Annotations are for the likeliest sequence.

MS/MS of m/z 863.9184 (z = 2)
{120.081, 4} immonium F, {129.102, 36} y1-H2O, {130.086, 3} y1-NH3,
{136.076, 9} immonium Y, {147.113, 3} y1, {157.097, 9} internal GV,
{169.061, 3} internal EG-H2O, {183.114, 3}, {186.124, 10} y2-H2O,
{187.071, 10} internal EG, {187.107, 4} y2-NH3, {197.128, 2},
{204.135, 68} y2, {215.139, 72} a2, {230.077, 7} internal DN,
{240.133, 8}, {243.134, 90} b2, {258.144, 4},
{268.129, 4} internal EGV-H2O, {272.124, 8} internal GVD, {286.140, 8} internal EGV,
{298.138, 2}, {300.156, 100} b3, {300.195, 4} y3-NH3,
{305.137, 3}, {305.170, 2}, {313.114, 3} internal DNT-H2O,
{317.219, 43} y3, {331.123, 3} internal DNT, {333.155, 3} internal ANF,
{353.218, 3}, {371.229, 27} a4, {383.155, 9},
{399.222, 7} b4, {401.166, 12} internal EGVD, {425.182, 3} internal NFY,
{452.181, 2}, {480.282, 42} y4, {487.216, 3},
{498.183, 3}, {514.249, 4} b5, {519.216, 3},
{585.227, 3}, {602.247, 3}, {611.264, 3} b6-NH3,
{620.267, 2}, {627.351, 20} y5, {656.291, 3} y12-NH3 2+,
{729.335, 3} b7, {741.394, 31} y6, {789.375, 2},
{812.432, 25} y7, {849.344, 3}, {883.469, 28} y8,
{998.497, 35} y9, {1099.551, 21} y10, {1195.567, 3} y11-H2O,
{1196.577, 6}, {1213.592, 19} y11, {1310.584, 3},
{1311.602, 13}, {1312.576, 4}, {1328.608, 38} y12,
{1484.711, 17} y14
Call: IEGVDNTDAANFYLGK 0.99
Elemental formula: C76H115N19O27
Cleavages seen: 14 of 15
Measured neutral mass: 1725.822 Da
Stretches of unproven order: I1-E2

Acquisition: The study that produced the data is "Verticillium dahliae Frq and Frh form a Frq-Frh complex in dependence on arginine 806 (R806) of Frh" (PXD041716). Origin (species): Verticillium dahliae JR2. Experimental condition: strain: JR2; material: mycelium; medium: simulated xylem medium (liquid); time: 2 days. Digestion was done with trypsin. Fragmentation was carried out by HCD, with Q Exactive HF as the instrument.